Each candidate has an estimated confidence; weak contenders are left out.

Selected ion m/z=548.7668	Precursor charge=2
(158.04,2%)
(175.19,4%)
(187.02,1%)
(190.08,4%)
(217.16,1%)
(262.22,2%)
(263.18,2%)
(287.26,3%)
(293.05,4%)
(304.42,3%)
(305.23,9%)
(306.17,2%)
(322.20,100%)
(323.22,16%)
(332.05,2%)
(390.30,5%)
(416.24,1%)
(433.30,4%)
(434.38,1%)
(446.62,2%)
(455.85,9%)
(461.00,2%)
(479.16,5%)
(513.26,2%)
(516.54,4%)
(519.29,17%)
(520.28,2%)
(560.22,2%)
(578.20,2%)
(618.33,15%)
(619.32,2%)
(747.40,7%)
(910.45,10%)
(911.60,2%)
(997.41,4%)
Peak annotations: 175.19 [y_1+ +R] | 390.30 [y_3+ +NT] | 519.29 [y_4+ +E] | 618.33 [y_5+ +V] | 747.40 [y_6+ +Q[Deamidated]] | 910.45 [y_7+ +Y] | 455.85 [y_7++] | 997.41 [y_8+ +S] | 479.16 [b_4+] | 578.20 [b_5+ +V] | 158.04 [y_1-NH3+] | 322.20 [a_3+] | 520.28 [y_4+ isotope] | 619.32 [y_5+ isotope] | 911.60 [y_7+ isotope]
Interpretation: VSYQ[Deamidated]VENTR, secure, 99%
Modified residues: deamidation on Q4
Chemical formula: C46H73N13O18
Precursor mass error: -0.6 ppm
Bonds covered: 7 of 8
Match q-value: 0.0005
Source protein: DNA-directed RNA polymerase subunit alpha (rpoA, P20429)
Protein positions: 176-184
Taxon: Bacillus subtilis
Precursor neutral mass: 1095.519 Da
Order not shown by the fragments: N7-T8

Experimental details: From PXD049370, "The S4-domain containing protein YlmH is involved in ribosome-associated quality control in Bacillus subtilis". The analysed material came from Bacillus subtilis subsp. subtilis str. 168. Experimental condition: strain: 168; material: cells; medium: LB; extract: anti-FLAG affinity pull-down, in-gel tryptic digest. Proteins were cut into peptides with trypsin. The instrument in this experiment was Q Exactive Plus. The fragment scans are low resolution (about ±0.5 m/z).